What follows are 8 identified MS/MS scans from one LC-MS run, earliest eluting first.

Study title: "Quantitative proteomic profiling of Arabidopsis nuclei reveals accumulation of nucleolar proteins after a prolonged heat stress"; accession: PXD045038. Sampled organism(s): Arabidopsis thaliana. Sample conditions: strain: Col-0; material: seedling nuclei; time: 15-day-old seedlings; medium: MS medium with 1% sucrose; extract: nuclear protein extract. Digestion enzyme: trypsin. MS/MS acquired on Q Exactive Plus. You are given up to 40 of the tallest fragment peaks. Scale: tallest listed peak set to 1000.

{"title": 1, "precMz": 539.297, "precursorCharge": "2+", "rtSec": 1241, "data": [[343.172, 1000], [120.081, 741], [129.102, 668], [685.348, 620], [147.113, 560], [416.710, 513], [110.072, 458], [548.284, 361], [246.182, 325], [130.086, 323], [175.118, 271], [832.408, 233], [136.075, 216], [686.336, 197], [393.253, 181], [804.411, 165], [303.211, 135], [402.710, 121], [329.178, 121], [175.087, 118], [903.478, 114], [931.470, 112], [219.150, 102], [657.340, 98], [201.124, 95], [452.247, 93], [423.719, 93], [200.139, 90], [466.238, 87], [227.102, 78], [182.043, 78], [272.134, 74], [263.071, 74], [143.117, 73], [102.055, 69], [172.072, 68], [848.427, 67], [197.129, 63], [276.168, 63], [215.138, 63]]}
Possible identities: {"RDYLHFVK": "very high, 99%"}
Ions assigned:
110.072: imm H
120.081: imm F
129.102: y1-H2O
130.086: y1-NH3
136.075: imm Y
147.113: y1
246.182: y2
272.134: b2
343.172: b5 2+
393.253: y3
416.710: b6 2+
452.247: y7-H2O 2+
466.238: b7 2+
548.284: b4
685.348: b5
804.411: a6
832.408: b6
903.478: y7-H2O
931.470: b7

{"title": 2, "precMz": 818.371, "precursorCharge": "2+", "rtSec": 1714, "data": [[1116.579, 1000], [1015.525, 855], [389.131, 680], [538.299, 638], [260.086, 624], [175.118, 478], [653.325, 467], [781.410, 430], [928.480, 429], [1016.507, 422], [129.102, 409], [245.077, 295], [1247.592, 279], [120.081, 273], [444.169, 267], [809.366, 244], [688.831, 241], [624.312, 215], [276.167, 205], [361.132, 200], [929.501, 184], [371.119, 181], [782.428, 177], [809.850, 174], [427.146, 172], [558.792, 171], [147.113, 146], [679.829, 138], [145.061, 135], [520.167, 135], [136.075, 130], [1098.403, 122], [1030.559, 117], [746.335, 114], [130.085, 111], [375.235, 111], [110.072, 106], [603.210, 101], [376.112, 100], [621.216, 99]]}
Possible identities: {"SGDEMTSFKDYVTR": "very high, 99%"}
Ions assigned:
120.081: imm F
136.075: imm Y
145.061: b2
175.118: y1
245.077: int(DE)
260.086: b3
276.167: y2
371.119: b4-H2O
375.235: y3
389.131: b4
520.167: b5
538.299: y4
558.792: y9 2+
603.210: b6-H2O
621.216: b6
624.312: y10 2+
653.325: y5
679.829: y11-H2O 2+
688.831: y11 2+
746.335: y12 2+
781.410: y6
809.366: parent-H2O 2+
809.850: parent-NH3 2+
928.480: y7
1015.525: y8
1116.579: y9
1247.592: y10

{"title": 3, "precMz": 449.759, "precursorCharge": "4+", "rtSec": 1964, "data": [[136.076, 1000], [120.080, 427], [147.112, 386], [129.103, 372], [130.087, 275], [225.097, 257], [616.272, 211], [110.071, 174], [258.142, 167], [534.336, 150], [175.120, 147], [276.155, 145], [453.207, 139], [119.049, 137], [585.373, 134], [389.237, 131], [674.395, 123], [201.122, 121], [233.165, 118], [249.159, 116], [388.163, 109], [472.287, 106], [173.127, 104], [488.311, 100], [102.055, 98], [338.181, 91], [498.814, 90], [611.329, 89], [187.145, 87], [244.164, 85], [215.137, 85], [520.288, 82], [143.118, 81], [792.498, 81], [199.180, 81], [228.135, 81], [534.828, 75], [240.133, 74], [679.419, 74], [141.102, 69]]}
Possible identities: {"YSHLDIAGRPVVVLEK": "very high, 99%"}
Ions assigned:
102.055: imm E
110.071: imm H
129.103: y1-H2O
130.087: y1-NH3
136.076: imm Y
147.112: y1
225.097: int(SH)
258.142: y2-H2O
276.155: y2
338.181: int(SHL)
388.163: b3
389.237: y3
453.207: int(SHLD)
488.311: y4
498.814: y9 2+
534.336: y10 2+
616.272: b5

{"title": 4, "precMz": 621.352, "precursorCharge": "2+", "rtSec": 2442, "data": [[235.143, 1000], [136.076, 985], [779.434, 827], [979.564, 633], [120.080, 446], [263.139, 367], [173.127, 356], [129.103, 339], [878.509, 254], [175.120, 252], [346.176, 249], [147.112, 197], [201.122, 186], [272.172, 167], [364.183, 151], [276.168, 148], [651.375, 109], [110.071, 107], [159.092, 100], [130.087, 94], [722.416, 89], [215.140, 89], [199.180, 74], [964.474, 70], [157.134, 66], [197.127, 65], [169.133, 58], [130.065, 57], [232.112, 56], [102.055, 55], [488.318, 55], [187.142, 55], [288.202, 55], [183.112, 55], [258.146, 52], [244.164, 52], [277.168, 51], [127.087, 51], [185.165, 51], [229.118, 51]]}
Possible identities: {"YVTVGAYSLLR": "very high, 99%"}
Ions assigned:
136.076: imm Y
173.127: int(VT-CO)
175.120: y1
183.112: int(VT-H2O)
201.122: int(VT)
235.143: a2
258.146: int(TVG)
263.139: b2
288.202: y2
346.176: b3-H2O
364.183: b3
488.318: y4
651.375: y5
722.416: y6
779.434: y7
878.509: y8
979.564: y9

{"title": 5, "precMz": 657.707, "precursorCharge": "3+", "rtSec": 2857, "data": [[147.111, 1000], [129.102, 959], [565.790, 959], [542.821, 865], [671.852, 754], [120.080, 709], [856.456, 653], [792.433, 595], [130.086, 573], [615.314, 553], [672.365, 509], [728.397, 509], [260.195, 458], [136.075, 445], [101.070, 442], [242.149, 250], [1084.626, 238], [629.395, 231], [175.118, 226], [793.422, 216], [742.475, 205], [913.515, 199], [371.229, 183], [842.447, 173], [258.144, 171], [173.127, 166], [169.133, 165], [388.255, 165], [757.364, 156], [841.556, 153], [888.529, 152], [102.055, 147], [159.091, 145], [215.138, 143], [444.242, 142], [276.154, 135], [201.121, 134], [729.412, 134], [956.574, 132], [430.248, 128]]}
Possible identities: {"RRAEGGFLGADVILQQLK": "very high, 99%"}
Ions assigned:
101.070: imm Q
102.055: imm E
120.080: imm F
129.102: y1-H2O
130.086: y1-NH3
147.111: y1
242.149: int(LQ)
260.195: y2
371.229: y3-NH3
388.255: y3
444.242: b8 2+
542.821: y10 2+
565.790: b11 2+
615.314: b12 2+
629.395: y5
671.852: b13 2+
728.397: b14 2+
742.475: y6
757.364: b7-NH3
792.433: b15 2+
841.556: y7
856.456: b16 2+
956.574: y8
1084.626: y10

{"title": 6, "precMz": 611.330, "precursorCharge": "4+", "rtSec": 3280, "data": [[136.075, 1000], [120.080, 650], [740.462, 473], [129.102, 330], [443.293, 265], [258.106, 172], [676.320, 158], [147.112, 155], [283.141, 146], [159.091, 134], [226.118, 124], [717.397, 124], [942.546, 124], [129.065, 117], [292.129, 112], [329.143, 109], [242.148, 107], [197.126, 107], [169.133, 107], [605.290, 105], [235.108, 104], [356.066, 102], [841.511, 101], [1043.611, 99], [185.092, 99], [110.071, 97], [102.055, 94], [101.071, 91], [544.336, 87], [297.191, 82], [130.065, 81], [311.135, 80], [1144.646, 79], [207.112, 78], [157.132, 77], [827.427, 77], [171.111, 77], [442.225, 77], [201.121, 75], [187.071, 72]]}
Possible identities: {"AGEALYALGAYFATTTTPVTPAKK": "very high, 98%"}
Ions assigned:
101.071: a2
102.055: imm E
120.080: imm F
129.065: b2
129.102: y1-H2O
136.075: imm Y
147.112: y1
169.133: int(PV-CO)
171.111: int(LG)
187.071: int(GE)
197.126: int(PV)
201.121: int(VT)
207.112: int(YA-CO)
235.108: int(YA)
242.148: int(ALG)
258.106: b3
297.191: int(PAK)
311.135: b4-H2O
329.143: b4
442.225: b5
443.293: y4
544.336: y5
605.290: b6
676.320: b7
740.462: y7
827.427: y16 2+
841.511: y8
942.546: y9
1043.611: y10
1144.646: y11

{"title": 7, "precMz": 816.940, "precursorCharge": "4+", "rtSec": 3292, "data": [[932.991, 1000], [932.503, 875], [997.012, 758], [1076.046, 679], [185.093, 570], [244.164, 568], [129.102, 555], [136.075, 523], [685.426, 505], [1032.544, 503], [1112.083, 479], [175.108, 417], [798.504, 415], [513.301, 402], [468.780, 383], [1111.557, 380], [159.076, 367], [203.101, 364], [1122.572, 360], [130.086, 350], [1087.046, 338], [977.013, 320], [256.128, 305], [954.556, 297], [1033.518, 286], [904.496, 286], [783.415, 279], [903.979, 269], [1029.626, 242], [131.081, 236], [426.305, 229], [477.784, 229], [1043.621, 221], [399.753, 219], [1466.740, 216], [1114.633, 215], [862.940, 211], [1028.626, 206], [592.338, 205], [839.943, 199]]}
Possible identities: {"KLAISTALSSAASAEGGAIVVEEFGEKFEKPK": "high, 90%"}
Ions assigned:
129.102: y1-H2O
130.086: y1-NH3
131.081: int(SA-CO)
159.076: int(SA)
244.164: y2
399.753: b8 2+
426.305: b4
477.784: b10-H2O 2+
513.301: b11-H2O 2+
592.338: b13-H2O 2+
685.426: b7
783.415: y13 2+
798.504: b8
839.943: y14 2+
903.979: y16 2+
932.503: y17 2+
954.556: b10-H2O
997.012: y18 2+
1032.544: y19 2+
1043.621: b11
1076.046: y20 2+
1111.557: y21 2+
1114.633: b12
1466.740: y12

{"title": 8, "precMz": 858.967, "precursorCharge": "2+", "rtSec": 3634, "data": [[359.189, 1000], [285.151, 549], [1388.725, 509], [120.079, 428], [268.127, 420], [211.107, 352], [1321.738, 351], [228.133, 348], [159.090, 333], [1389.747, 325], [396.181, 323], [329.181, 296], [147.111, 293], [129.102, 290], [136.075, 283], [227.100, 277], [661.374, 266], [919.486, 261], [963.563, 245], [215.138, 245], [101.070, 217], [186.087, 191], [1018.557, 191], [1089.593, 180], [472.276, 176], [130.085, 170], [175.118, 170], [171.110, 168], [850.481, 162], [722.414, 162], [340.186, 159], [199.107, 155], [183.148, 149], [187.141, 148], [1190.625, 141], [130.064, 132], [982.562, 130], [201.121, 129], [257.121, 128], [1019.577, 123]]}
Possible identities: {"GGLTPTTAVNFALDIAR": "high, 90%"}
Ions assigned:
120.079: imm F
175.118: y1
228.133: b3
329.181: b4
919.486: y8
1018.557: y9
1089.593: y10
1190.625: y11
1388.725: y13